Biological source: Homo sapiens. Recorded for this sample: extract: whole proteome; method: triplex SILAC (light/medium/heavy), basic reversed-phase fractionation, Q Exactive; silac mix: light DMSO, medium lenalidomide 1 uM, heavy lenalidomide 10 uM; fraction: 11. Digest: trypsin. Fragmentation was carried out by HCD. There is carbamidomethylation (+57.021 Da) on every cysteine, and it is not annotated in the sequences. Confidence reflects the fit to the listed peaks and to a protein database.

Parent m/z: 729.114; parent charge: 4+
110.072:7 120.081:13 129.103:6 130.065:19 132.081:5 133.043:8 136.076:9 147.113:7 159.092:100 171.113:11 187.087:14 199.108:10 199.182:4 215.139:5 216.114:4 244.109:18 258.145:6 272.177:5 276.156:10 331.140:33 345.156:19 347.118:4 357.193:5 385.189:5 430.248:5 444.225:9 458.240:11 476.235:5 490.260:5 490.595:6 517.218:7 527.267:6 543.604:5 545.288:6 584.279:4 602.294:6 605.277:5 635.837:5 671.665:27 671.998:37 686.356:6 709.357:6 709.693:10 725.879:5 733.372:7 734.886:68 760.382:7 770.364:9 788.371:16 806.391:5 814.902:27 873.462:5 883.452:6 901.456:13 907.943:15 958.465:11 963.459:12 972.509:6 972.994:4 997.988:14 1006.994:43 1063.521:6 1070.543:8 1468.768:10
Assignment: SGWLTGWLPTWCPTSISHLKEAEEK [99%]
Modified residues: only the fixed ones
Monoisotopic mass: 2912.4167 Da
Intensity explained: 86%
From protein: 1-acylglycerol-3-phosphate O-acyltransferase ABHD5 (ABHD5, Q8WTS1)
Location: 17-41
Organism: Homo sapiens
Order not shown by the fragments: S1-W3, T5-G6, S15-I16, S17-L19, A22-E23
Peaks accounted for:
m/z 110.07: imm H
m/z 129.10: y1-18
m/z 133.04: imm C(cam)
m/z 147.11: y1
m/z 159.09: imm W
m/z 171.11: int. PT-28
m/z 199.11: int. PT
m/z 215.14: int. LT
m/z 216.11: int. GW-28
m/z 244.11: int. GW
m/z 258.15: y2-18
m/z 276.16: y2
m/z 331.14: b3
m/z 345.16: int. TGW
m/z 347.12: int. WC
m/z 357.19: int. GWL
m/z 385.19: int. PTW
m/z 444.23: b4
m/z 458.24: int. GWLT
m/z 476.24: y4
m/z 490.26: y13^3
m/z 490.60: y13^3 M+1
m/z 527.27: b5-18
m/z 543.60: y14^3
m/z 584.28: b6-18
m/z 602.29: b6
m/z 605.28: y5
m/z 635.84: y11^2
m/z 671.67: y17^3
m/z 672.00: y17^3 M+1
m/z 686.36: y12^2
m/z 709.36: y18^3
m/z 709.69: y18^3 M+1
m/z 725.88: y13-18^2
m/z 733.37: y6
m/z 734.89: y13^2
m/z 760.38: a7
m/z 770.36: b7-18
m/z 788.37: b7
m/z 806.39: y14-17^2
m/z 814.90: y14^2
m/z 873.46: a8
m/z 883.45: b8-18
m/z 901.46: b8
m/z 907.94: y15^2
m/z 958.47: y16^2
m/z 997.99: y17-18^2
m/z 1006.99: y17^2
m/z 1070.54: y9
m/z 1468.77: y13